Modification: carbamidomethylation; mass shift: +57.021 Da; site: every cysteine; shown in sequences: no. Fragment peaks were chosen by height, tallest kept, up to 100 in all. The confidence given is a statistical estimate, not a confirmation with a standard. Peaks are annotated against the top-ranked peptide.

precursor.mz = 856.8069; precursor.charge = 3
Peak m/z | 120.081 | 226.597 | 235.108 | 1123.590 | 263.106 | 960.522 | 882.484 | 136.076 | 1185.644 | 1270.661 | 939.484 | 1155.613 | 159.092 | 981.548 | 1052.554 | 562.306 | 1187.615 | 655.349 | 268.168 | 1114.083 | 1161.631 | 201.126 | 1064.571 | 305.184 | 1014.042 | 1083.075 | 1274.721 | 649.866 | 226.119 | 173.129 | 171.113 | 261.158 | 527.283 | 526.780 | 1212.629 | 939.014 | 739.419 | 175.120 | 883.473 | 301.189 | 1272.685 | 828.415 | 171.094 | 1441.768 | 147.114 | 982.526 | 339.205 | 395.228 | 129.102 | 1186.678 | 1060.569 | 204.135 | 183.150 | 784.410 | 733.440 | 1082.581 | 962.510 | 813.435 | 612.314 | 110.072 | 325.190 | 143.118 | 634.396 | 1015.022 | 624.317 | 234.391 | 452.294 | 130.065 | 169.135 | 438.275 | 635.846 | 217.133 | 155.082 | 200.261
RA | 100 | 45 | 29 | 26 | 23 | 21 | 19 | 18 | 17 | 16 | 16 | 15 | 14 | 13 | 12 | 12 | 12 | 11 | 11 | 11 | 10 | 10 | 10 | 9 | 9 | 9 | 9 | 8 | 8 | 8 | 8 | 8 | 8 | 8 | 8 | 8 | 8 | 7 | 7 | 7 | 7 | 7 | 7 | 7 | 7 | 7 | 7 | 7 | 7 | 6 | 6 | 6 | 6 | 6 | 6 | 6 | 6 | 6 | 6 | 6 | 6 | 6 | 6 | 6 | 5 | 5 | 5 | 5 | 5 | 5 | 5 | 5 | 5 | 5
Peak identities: y1 = 147.114 | y2 = 204.135 | y3 = 305.184 | y6 = 655.349 | y8 = 882.484 | y9 = 981.548 | y11 = 1185.644 | y12^2 = 649.866 | b6 = 624.317 | b9 = 939.484 | b10 = 1052.554 | b10^2 = 526.780 | b11 = 1123.590 | b11^2 = 562.306 | b12 = 1270.661 | b12^2 = 635.846 | b20^2 = 1083.075 | y1-H2O = 129.102 | Imm-H = 110.072 | Imm-F = 120.081 | b10^2+i = 527.283
Peptide call: ELAN(-17.03)GRLAMLAFLGFVVQHNVTGK
Estimated confidence: fair, 65%

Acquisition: Species of origin: Arabidopsis thaliana. Conditions of this sample: strain: Col-0; genotype: wild type; treatment: 15N metabolic labelling. Digested with trypsin. Fragmentation: HCD; instrument: Orbitrap Exploris 240.